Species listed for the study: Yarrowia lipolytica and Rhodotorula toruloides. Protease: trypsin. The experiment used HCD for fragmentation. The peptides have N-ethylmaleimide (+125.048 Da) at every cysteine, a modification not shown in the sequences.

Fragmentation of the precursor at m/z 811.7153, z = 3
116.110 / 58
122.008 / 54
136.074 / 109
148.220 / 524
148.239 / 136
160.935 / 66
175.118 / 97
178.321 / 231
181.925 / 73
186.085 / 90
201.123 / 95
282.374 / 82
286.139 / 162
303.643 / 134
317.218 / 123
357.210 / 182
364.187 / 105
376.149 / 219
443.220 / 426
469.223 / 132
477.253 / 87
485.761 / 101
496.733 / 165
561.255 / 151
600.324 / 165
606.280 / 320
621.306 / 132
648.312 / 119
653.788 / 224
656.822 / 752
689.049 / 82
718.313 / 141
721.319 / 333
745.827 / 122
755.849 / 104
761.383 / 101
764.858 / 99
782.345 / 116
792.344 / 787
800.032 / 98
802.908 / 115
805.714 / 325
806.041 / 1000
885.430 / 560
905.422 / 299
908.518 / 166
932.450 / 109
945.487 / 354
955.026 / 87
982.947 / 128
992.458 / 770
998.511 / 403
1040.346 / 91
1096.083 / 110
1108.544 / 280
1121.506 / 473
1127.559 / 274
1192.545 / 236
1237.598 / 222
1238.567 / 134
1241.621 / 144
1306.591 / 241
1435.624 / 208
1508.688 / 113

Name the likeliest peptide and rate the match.
1. RTGWVNNGIENAESIADHMYR (confidence 99%)

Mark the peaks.
175.118 → y1
469.223 → y3
606.280 → y4
303.643 → y4^2+
721.319 → y5
792.344 → y6
905.422 → y7
992.458 → y8
496.733 → y8^2+
1121.506 → y9
561.255 → y9^2+
1192.545 → y10
1306.591 → y11
653.788 → y11^2+
1435.624 → y12
718.313 → y12^2+
600.324 → b5
885.430 → b8
443.220 → b8^2+
998.511 → b9
1127.559 → b10
621.306 → b11^2+
656.822 → b12^2+
764.858 → b14^2+
982.947 → b18^2+
648.312 → b12-NH3^2+
755.849 → b14-H2O^2+
805.714 → prec-H2O^3+
806.041 → prec-NH3^3+
186.085 → internal NA
201.123 → internal SI
136.074 → imm Y

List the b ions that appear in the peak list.
b5, b8, b9, b10, b11, b12, b14 and b18.

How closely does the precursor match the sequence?
Taking 811.7170 as the calculated m/z, the error equals -2.1 ppm.